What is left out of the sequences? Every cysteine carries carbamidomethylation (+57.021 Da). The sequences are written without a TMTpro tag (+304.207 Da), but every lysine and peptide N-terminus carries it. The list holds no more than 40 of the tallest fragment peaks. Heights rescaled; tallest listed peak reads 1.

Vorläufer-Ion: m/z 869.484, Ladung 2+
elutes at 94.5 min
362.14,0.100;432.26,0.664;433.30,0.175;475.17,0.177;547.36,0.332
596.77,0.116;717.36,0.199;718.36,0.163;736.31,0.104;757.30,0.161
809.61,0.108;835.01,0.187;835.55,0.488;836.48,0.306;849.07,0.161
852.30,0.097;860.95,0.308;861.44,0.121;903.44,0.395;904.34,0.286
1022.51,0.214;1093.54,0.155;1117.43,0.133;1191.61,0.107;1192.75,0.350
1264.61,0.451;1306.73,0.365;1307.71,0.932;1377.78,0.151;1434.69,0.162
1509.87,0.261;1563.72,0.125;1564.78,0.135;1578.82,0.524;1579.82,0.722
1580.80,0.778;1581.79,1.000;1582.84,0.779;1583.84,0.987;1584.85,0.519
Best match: GLFNVWAVDAVSR (99%)
Mods: only the fixed ones | Elemental formula: C74[13C]7H125N19[15N]2O21 | Theoretical neutral mass: 1736.9534 Da | Share of listed intensity explained: 34% | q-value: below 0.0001 | Protein's organism: Streptomyces formicae | Measured neutral mass: 1736.953 Da
Assignments: b1+ at 362.14, y4+ at 432.26, y4+ iso1 at 433.30, b2+ at 475.17, y5+ at 547.36, y7+ at 717.36, b4+ at 736.31, b5+ at 835.55, b5+ iso1 at 836.48, precursor-H2O++ at 860.95, precursor-NH3++ at 861.44, y8+ at 903.44, y8+ iso1 at 904.34, b8+ at 1191.61, b9+ at 1306.73, b10+ at 1377.78, b12+ at 1563.72, b12+ iso1 at 1564.78

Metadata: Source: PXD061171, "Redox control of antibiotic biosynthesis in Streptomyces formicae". Sample from Streptomyces formicae. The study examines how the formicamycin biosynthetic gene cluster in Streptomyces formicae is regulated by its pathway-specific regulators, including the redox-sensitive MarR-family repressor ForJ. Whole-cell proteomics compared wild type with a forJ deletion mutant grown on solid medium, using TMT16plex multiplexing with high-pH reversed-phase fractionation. Sample conditions: material: whole-cell biomass; medium: SFM agar; time: 5 days growth. For digestion, trypsin was used. MS2 spectra: CID, acquired on Orbitrap Eclipse. Fragment tolerance: 0.5 m/z.